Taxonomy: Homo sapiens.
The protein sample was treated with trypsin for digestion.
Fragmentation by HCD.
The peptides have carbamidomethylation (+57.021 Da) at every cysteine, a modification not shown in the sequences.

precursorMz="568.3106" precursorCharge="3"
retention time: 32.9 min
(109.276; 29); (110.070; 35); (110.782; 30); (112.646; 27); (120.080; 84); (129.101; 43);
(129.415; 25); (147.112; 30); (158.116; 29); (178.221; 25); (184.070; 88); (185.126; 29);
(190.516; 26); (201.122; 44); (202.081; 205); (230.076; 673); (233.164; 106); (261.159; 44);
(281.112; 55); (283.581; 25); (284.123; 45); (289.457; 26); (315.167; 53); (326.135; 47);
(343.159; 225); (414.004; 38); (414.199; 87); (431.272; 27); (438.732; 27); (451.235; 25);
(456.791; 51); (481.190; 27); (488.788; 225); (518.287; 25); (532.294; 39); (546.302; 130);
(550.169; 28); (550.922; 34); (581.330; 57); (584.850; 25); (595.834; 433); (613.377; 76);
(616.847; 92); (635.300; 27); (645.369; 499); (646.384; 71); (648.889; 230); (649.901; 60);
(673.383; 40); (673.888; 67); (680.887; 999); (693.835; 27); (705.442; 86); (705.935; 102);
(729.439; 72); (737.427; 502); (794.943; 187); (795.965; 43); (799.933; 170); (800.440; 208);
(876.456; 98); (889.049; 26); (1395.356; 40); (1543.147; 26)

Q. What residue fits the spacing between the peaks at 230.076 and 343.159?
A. Difference 113.083, in line with leucine or isoleucine (L/I) (residue mass 113.084).

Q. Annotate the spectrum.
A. 147.112 (y1), 488.788 (y8++), 546.302 (y9++), 595.834 (y10++), 645.369 (y11++), 680.887 (y12++), 737.427 (y13++), 794.943 (y14++), 230.076 (b2), 343.159 (b3), 414.199 (b4), 129.101 (y1-H2O), 456.791 (y8-CH4SO++), 648.889 (y12-CH4SO++), 326.135 (b3-NH3), 202.081 (a2), 315.167 (a3), 185.126 (LA internal)

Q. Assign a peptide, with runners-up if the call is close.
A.
#1 NDLAVVDVRIGM(ox)TRK | 0.99

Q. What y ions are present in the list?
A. y1, y8, y9, y10, y11, y12, y13 and y14.

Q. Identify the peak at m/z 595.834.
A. The m/z 595.834 peak is y10++, meaning the last 10 residues (VDVRIGMTRK), charge 2+.

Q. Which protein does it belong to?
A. Nucleolin (NCL, P19338), residues 334 to 348.